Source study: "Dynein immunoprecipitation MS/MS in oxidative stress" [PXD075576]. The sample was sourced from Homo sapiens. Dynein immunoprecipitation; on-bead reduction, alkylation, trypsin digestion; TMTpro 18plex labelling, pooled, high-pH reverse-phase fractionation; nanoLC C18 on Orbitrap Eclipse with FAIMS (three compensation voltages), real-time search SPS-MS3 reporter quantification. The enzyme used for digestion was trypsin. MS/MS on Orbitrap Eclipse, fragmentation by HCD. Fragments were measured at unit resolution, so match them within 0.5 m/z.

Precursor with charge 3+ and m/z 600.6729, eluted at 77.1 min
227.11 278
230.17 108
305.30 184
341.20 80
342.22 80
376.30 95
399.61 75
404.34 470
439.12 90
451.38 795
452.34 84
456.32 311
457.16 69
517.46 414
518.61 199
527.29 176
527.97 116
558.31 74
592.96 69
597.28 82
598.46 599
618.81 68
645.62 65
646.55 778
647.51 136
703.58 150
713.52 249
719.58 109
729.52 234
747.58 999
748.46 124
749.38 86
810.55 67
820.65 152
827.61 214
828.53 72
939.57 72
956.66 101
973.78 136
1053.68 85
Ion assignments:
y(1) +K[TMTpro]	451.38
y(2) +F	598.46
y(3) +D	713.52
y(4) +N	827.61
y(5) +E	956.66
y(6) +P	1053.68
y(6)^2	527.29
b(1) +[TMTpro]-V	404.34
b(2) +I	517.46
b(3) +E	646.55
b(4) +T	747.58
b(6) +PE	973.78
y(4)-NH3	810.55
y(5)-NH3	939.57
b(4)-H2O	729.52
b(8)-H2O^2	592.96
a(1)	376.30
a(4)	719.58
y(1) M+1	452.34
b(3) M+1	647.51
b(4) M+1	748.46
y(4) M+1	828.53
Peptide call: [TMTpro]-VIETPENDFK[TMTpro] - high
Chemical formula: C69[13C]14H132N14[15N]4O25; Calculated monoisotopic mass: 1798.9962 Da; Share of listed intensity explained: 73%; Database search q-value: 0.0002; Protein match: Nuclear speckle splicing regulatory protein 1 (NSRP1, Q9H0G5); Location: 272-281; Species: Homo sapiens; Observed mass: 1798.997 Da